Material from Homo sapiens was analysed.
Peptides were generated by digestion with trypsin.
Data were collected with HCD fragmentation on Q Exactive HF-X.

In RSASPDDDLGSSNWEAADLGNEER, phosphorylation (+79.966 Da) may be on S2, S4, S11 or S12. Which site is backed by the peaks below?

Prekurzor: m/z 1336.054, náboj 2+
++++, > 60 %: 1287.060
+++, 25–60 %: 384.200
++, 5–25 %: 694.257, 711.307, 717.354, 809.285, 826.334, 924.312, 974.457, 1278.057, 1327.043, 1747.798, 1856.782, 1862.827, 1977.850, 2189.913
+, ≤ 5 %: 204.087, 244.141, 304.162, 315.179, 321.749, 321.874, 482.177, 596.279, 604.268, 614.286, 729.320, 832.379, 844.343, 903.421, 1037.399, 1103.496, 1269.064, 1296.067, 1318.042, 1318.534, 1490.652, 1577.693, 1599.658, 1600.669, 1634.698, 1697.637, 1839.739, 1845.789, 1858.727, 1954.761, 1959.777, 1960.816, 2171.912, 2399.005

The observation of b2 at 244.141 and b3 at 315.179 is consistent with S4 and inconsistent with S2. y16 at 1747.798, y17 at 1862.827 and y20 at 2189.913 can be matched with the modification on S4, but not with it on S11. When tested against y16 at 1747.798, y17 at 1862.827 and y20 at 2189.913, the placement at S4 holds and the placement at S12 does not. Site = S4; peptide = RSAS[+79.9663]PDDDLGSSNWEAADLGNEER.

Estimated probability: 99%
Fragment ions: 304.162: y2, 604.268: y5, 717.354: y6, 832.379: y7, 903.421: y8, 974.457: y9, 1103.496: y10, 1490.652: y13, 1577.693: y14, 1634.698: y15, 1747.798: y16, 1862.827: y17, 1977.850: y18, 2189.913: y20, 244.141: b2, 315.179: b3, 482.177: b4, 694.257: b6, 809.285: b7, 924.312: b8, 1037.399: b9, 1697.637: b15, 1839.739: b17, 1954.761: b18, 1845.789: y17-17, 1960.816: y18-17, 2171.912: y20-18, 384.200: b4-98, 596.279: b6-98, 711.307: b7-98, 826.334: b8-98, 1599.658: b15-98, 1856.782: b18-98, 2399.005: b23-98, 1287.060: prec-98^2, 1327.043: prec-18^2, 1600.669: b15-98 iso1